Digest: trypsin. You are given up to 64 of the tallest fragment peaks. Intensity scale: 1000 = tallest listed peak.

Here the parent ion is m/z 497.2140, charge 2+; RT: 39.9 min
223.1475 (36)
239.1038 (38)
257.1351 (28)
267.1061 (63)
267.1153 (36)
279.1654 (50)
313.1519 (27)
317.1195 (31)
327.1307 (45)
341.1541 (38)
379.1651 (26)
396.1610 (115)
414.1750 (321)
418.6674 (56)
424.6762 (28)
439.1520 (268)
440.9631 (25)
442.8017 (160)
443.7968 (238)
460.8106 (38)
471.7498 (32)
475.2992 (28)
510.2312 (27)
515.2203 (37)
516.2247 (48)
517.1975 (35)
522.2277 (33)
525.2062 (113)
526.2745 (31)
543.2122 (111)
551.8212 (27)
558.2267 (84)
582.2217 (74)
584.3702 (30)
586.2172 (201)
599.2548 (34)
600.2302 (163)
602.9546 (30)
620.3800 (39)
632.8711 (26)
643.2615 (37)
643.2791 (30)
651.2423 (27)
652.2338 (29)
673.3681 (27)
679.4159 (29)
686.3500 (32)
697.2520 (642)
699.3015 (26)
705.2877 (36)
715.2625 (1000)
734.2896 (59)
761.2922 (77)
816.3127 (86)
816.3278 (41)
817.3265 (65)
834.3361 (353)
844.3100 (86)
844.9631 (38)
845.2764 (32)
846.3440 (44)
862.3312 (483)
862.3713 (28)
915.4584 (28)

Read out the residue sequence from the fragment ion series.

The neutral mass of the precursor (m/z 497.2140, 2+) is 992.413 Da.

In the b series, reading runs from the N-terminus and begins at a proton (1.007):
b? 414.1750: +413.1677 = a gap (residues unknown)
b? 543.2122: +129.0372 = E
b? 600.2302: +57.0180 = G
b? 715.2625: +115.0323 = D
b? 862.3312: +147.0687 = F
Delta (MH+ - H2O - last b): 113.08 = L/I

Reading, N- to C-terminus: <413.1677>EGDFL (unresolved stretches are given as masses). Each L may be isoleucine.

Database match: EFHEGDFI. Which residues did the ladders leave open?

413.1677 = EFH (calculated 413.170)
Its calculated mass is 992.424 Da, and the precursor gives 992.413.

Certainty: confident, 98%
Annotation: 267.1061 = internal-HE, 279.1654 = y2, 396.1610 = b3-H2O, 414.1750 = b3, 439.1520 = internal-HEGD, 515.2203 = a4, 525.2062 = b4-H2O, 543.2122 = b4, 582.2217 = b5-H2O, 600.2302 = b5, 697.2520 = b6-H2O, 699.3015 = y6-H2O, 715.2625 = b6, 834.3361 = a7, 844.3100 = b7-H2O, 862.3312 = b7